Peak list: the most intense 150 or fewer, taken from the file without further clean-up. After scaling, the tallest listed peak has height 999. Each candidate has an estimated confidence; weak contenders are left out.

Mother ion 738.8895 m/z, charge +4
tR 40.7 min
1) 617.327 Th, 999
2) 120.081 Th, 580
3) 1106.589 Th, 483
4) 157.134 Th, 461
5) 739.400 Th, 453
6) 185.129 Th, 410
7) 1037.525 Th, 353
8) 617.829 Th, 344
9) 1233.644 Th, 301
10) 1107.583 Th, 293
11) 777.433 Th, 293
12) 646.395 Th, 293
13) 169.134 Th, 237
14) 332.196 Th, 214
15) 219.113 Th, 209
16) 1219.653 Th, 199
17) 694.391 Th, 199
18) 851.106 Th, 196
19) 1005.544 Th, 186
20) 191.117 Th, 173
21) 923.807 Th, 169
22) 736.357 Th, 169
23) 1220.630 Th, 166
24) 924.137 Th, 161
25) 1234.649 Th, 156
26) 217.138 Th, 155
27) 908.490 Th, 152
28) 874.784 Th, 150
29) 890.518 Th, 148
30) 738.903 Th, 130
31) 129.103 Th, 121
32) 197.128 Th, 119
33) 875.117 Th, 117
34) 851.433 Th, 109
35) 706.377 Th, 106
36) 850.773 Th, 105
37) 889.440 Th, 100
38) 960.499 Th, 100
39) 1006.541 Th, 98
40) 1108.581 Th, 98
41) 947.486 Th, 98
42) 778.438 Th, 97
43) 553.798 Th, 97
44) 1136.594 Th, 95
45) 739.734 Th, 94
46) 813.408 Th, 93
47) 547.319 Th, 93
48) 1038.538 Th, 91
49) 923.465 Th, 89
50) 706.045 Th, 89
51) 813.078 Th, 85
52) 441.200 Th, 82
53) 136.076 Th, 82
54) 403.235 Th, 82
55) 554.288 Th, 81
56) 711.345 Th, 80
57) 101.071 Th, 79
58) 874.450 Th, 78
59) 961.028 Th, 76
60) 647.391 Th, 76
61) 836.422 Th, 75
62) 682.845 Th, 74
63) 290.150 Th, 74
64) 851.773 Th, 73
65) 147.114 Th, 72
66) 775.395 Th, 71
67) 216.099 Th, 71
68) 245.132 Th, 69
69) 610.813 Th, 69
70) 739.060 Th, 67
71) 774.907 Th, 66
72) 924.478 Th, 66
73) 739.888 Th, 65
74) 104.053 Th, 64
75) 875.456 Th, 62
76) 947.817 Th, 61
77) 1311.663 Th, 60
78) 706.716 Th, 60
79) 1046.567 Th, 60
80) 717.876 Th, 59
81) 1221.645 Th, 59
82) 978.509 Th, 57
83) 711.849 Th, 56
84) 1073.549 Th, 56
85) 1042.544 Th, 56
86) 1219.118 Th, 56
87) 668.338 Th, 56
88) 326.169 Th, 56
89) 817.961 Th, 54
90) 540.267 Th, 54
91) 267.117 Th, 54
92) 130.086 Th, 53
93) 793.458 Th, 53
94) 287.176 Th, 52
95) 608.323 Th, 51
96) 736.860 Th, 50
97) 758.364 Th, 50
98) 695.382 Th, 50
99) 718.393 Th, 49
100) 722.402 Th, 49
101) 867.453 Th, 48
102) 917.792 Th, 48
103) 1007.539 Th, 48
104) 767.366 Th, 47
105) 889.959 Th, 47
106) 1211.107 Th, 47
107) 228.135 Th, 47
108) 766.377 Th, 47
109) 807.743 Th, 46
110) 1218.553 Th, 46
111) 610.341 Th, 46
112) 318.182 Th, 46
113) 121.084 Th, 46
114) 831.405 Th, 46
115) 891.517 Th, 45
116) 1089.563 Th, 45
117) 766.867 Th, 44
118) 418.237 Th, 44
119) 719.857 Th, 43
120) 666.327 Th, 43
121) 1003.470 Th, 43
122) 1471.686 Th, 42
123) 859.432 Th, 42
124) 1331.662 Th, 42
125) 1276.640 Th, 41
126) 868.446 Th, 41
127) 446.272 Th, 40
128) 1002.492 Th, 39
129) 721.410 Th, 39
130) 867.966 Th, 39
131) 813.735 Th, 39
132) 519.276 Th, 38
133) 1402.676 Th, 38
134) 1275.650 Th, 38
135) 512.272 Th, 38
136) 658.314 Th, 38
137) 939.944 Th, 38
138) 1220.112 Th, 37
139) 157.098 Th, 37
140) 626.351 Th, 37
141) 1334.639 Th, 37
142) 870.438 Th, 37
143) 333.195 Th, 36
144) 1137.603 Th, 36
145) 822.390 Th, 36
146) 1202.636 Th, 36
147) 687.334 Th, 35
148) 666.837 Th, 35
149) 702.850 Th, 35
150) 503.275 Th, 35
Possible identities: {"LAFAIDQDRFNLNSQITDLMGNTKVK": 0.99}
Modified residues: none
Calculated monoisotopic mass: 2951.5175 Da
Error: +3.9 ppm
Backbone bonds with an ion: 14 of 25
Source protein: Putative outer membrane protein (Celly_1932, F0RD54)
Location: 363-388
Organism: Cellulophaga lytica
Observed mass: 2951.529 Da
Fragment assignments:
y1+ 147.11
y5+++ 197.13
y6+ 646.40
y7+ 777.43
y8+ 890.52
y9+ 1005.54
y9++ 503.28
y10+ 1106.59
y10++ 553.80
y11++ 610.34
y13++ 717.88
y14++ 774.91
y21++ 1219.12
y21+++ 813.08
y22++ 1275.65
y22+++ 850.77
y23+++ 874.45
y24+++ 923.47
b2+ 185.13
b3+ 332.20
b4+ 403.24
y1-H2O+ 129.10
y1-NH3+ 130.09
y10-NH3+ 1089.56
y11-NH3+ 1202.64
a2+ 157.13
int AFA 290.15
imm Q 101.07
imm M 104.05
imm F 120.08
imm F 13C 121.08
y7+ 13C 778.44
y21+++ 13C 813.41
y21+++ 13C2 813.74
y22+++ 13C 851.11
y22+++ 13C2 851.43
y22+++ 13C3 851.77
y23+++ 13C 874.78
y23+++ 13C2 875.12
y23+++ 13C3 875.46
y8+ 13C 891.52
y24+++ 13C 923.81
y24+++ 13C2 924.14
y24+++ 13C3 924.48
y9+ 13C 1006.54
y9+ 13C2 1007.54
y10+ 13C 1107.58
y10+ 13C2 1108.58

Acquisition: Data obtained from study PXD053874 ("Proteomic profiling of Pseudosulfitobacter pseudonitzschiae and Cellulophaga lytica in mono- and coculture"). Species in the dataset: Cellulophaga lytica and Pseudosulfitobacter pseudonitzschiae. Experimental condition: material: cells from agar colonies; medium: RMAR agar (1.2% agar). The protease used was trypsin. The spectra come from Orbitrap Exploris 480, and fragmentation was by HCD.